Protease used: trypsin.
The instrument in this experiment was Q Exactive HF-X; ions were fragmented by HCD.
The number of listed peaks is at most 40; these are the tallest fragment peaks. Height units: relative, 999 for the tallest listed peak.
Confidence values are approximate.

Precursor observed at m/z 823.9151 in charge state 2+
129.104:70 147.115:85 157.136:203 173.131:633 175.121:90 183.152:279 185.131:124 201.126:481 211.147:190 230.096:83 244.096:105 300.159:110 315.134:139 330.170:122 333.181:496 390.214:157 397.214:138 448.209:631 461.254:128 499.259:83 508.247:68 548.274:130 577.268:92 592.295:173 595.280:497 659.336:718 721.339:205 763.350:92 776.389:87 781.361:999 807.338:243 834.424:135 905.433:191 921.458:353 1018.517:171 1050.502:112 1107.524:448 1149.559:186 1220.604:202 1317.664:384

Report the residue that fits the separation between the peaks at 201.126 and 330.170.
The spacing of 129.044 matches glutamate (E), whose residue mass is 129.043.

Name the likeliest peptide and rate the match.
SIEPLGESLEMASQR 99%

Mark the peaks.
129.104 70 ?
147.115 85 ?
157.136 203 ?
173.131 633 a2
175.121 90 y1
183.152 279 internal-PL-CO
185.131 124 ?
201.126 481 b2
211.147 190 internal-PL
230.096 83 ?
244.096 105 ?
300.159 110 internal-LGE
315.134 139 ?
330.170 122 b3
333.181 496 ?
390.214 157 y3
397.214 138 internal-EPLG
448.209 631 ?
461.254 128 y4
499.259 83 ?
508.247 68 ?
548.274 130 ?
577.268 92 ?
592.295 173 y5
595.280 497 ?
659.336 718 y12++
721.339 205 y6
763.350 92 ?
776.389 87 ?
781.361 999 ?
807.338 243 ?
834.424 135 y7
905.433 191 ?
921.458 353 y8
1018.517 171 ?
1050.502 112 y9
1107.524 448 y10
1149.559 186 ?
1220.604 202 y11
1317.664 384 y12

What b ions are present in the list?
b2 and b3.

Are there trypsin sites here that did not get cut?
Count: 0.

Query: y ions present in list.
y1, y3, y4, y5, y6, y7, y8, y9, y10, y11 and y12.